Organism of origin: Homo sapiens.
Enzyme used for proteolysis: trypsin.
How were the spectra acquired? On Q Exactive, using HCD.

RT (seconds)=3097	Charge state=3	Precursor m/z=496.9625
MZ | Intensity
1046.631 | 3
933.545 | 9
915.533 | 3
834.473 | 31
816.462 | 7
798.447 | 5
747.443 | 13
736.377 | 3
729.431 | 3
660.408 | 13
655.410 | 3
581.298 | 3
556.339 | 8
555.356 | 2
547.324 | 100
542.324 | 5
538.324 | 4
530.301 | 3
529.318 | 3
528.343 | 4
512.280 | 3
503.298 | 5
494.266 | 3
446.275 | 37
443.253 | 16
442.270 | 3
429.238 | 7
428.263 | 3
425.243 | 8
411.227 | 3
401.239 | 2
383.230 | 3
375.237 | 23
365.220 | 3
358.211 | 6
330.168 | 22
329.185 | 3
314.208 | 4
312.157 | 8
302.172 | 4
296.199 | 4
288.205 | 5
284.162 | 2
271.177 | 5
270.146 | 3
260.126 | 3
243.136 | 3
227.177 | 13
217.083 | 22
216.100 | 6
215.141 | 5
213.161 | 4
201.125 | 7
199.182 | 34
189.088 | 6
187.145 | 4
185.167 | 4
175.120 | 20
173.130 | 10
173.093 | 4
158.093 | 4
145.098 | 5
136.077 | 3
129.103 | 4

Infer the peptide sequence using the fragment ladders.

Precursor m/z 496.9625 at 3+ works out to 1487.866 Da neutral mass.

y series, C-terminal end first, starting from the mass of water plus a proton (19.018):
y1 175.120: +156.102 = R
y2 288.205: +113.085 = L/I
y3 375.237: +87.032 = S
y4 446.275: +71.038 = A
y5 547.324: +101.049 = T
y6 660.408: +113.084 = L/I
y7 747.443: +87.035 = S
y8 834.473: +87.030 = S
y9 933.545: +99.072 = V
y10 1046.631: +113.086 = L/I
Last y ion to MH+: 442.24 = an unresolved gap

The b ladder begins at 1.007 (a proton) and is read from the N-terminus:
b2 227.177: +226.170 = a mass that would fit L/I + L/I
b3 314.208: +87.031 = S
b4 443.253: +129.045 = a mass that would fit E
b5 556.339: +113.086 = L/I
b6 655.410: +99.071 = V

Together the steps give {226.170}S{129.045}LVSSLTASLR, with each open stretch written as its mass. Any L could be I.

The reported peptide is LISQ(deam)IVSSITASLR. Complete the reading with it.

226.170 Da is LI, whose residues add up to 226.168.
129.045 Da is Q(deam), whose residues add up to 129.043.
Peptide mass: 1487.856 Da (calculated).

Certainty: firm, 99%
Peaks accounted for: 145.10 internal TA-CO, 158.09 y1-NH3, 173.09 internal TA, 173.13 internal IS-CO, 175.12 y1, 185.17 internal IV-CO, 187.15 internal IT-CO, 189.09 internal SQ(deam)-CO, 199.18 a2, 201.13 internal IS, 213.16 internal IV, 215.14 internal IT, 217.08 internal SQ(deam), 227.18 b2, 243.14 internal Q(deam)I, 260.13 internal TAS, 271.18 y2-NH3, 284.16 internal SIT-H2O, 288.21 y2, 296.20 b3-H2O, 302.17 internal SIT, 312.16 internal ISQ(deam)-H2O, 314.21 b3, 330.17 internal ISQ(deam), 358.21 y3-NH3, 365.22 y7-H2O++, 375.24 y3, 425.24 b4-H2O, 428.26 y4-H2O, 429.24 internal SQ(deam)IV, 443.25 b4, 446.28 y4, 528.34 a5, 529.32 y5-H2O, 530.30 y5-NH3, 538.32 b5-H2O, 547.32 y5, 556.34 b5, 655.41 b6, 660.41 y6, 729.43 y7-H2O, 747.44 y7, 816.46 y8-H2O, 834.47 y8, 915.53 y9-H2O, 933.55 y9, 1046.63 y10